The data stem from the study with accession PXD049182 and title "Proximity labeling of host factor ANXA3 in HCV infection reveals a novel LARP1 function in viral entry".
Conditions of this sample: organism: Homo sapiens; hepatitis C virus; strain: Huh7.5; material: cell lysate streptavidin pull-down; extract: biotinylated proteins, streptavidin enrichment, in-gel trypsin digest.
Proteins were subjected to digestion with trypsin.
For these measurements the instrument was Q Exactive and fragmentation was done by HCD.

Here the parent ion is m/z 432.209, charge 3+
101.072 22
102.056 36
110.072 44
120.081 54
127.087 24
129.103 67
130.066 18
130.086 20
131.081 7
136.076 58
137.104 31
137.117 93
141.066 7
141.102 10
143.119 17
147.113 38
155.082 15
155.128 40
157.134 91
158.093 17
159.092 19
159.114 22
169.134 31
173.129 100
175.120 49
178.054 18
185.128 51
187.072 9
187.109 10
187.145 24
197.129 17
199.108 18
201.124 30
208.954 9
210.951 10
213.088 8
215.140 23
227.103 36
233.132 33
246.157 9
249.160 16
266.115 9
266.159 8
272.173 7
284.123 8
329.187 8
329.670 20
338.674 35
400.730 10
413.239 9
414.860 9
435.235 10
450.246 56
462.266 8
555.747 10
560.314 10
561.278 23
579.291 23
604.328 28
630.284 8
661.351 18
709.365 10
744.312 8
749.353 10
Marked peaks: 102.06 = E immonium; 137.12 = y1-H2O; 155.13 = y1; 157.13 = a2; 159.09 = W immonium; 185.13 = b2; 266.16 = y2-H2O; 555.75 = y8(2+); 630.28 = y4; 744.31 = y5
Peptide call: ALDDK[Label:13C(6)15N(2)]NC[Carbamidomethyl]WEK[Label:13C(6)15N(2)]
P(correct): 40%